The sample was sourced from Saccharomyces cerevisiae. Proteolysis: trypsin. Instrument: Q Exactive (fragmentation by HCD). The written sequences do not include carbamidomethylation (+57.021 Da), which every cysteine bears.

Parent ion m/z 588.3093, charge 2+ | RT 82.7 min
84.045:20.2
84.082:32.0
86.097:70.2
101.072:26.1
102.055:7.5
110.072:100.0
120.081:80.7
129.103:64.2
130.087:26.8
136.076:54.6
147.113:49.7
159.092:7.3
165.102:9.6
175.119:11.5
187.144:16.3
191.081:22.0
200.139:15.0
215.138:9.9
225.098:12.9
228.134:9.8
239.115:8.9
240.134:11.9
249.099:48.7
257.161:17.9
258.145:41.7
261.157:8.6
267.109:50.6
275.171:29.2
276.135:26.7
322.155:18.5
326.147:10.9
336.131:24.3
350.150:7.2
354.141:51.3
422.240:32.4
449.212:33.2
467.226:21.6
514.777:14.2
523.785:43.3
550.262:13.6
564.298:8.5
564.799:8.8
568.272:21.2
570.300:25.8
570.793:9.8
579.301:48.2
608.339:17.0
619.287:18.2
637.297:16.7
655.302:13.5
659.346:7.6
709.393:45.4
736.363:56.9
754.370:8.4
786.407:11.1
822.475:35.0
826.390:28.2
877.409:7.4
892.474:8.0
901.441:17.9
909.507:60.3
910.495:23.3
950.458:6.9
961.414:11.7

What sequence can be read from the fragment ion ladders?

The 2+ precursor ion, m/z 588.3093, has neutral mass 1174.604 Da.

y series, reading in from the C-terminus, initial value water plus a proton (19.018):
y1 147.113: +128.095 = K
y2 275.171: +128.058 = Q
y3 422.240: +147.069 = F
y? 608.339: +186.099 = a gap consistent with W, or S + V
y? 709.393: +101.054 = T
y? 822.475: +113.082 = L/I
y? 909.507: +87.032 = S
MH+ exceeds the last y ion by 266.10, corresponding to a gap consistent with E + H

b ladder from the N-terminus, baseline proton = 1.007:
b2 267.109: +266.102 = a gap consistent with E + H
b3 354.141: +87.032 = S
b4 467.226: +113.085 = L/I
b5 568.272: +101.046 = T
b6 655.302: +87.030 = S
b7 754.370: +99.068 = V
b8 901.441: +147.071 = F
Step from the last b ion to MH+ less water: 256.16 = a gap consistent with K + Q

What the steps support is (266.102 Da)SLTSVFQK; they leave the rest open. L stands for leucine or isoleucine, which have the same mass.

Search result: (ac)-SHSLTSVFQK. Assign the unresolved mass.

266.102: (ac)-SH, 266.102 by calculation
Calculated mass 1174.598 Da; observed 1174.604 Da.

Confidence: firm
Matched peaks: 110.07 immonium H | 120.08 immonium F | 86.10 immonium L/I | 129.10 y1-H2O | 909.51 y8 | 736.36 b7-H2O | 354.14 b3 | 267.11 b2 | 147.11 y1 | 249.10 b2-H2O | 579.30 precursor-H2O++ | 709.39 y6 | 523.79 y9++ | 258.15 y2-NH3 | 822.48 y7 | 449.21 b4-H2O | 422.24 y3 | 84.08 immonium K-NH3 | 275.17 y2 | 130.09 y1-NH3 | 276.14 internal FQ | 101.07 immonium Q | 336.13 b3-H2O | 467.23 b4 | 568.27 b5 | 84.05 immonium Q-NH3 | 901.44 b8 | 257.16 y2-H2O | 608.34 y5 | 637.30 b6-H2O | 187.14 internal LT-CO | 514.78 y9-H2O++ | 550.26 b5-H2O | 655.30 b6 | 225.10 internal HS | 326.15 a3 | 215.14 internal LT | 239.12 a2 | 754.37 b7 | 892.47 y8-NH3 | 102.06 a1